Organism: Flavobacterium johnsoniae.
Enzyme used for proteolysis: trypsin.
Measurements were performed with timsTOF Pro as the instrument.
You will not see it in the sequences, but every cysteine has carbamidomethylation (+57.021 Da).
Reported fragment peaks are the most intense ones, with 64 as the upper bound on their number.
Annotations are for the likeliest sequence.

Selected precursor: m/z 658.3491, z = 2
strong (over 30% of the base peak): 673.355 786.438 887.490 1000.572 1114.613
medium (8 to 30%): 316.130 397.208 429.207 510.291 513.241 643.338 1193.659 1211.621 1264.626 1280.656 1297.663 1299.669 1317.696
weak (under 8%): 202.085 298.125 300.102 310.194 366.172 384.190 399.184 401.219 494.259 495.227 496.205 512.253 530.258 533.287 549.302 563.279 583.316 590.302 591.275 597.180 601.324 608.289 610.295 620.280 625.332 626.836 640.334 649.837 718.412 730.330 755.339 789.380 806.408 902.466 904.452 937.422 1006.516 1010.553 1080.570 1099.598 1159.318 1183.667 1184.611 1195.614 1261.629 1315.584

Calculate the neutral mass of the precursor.
1314.684 Da, obtained as 2 × (m/z − 1.00728).

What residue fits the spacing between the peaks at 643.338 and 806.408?
The residue matching the gap of 163.070 is tyrosine (Y), residue mass 163.063.

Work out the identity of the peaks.
397.208 y3 +SYK
510.291 y4 +L
673.355 y5 +Y
786.438 y6 +L
887.490 y7 +T
1000.572 y8 +L
1114.613 y9 +N
601.324 y10++ +S
202.085 b2 +NS
316.130 b3 +N
429.207 b4 +L
530.258 b5 +T
643.338 b6 +L
806.408 b7 +Y
1006.516 b9 +LS
549.302 y9-NH3++
1184.611 y10-NH3
512.253 b5-H2O
625.332 b6-H2O
789.380 b7-NH3
902.466 b8-NH3
649.837 precursor-NH3++

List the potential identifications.
NSNLTLYLSYK - 99%

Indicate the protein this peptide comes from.
Outer membrane protein beta-barrel domain-containing protein (BKM63_12485, A0A1J7BRM5), residues 203 to 213.

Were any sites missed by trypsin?
None present.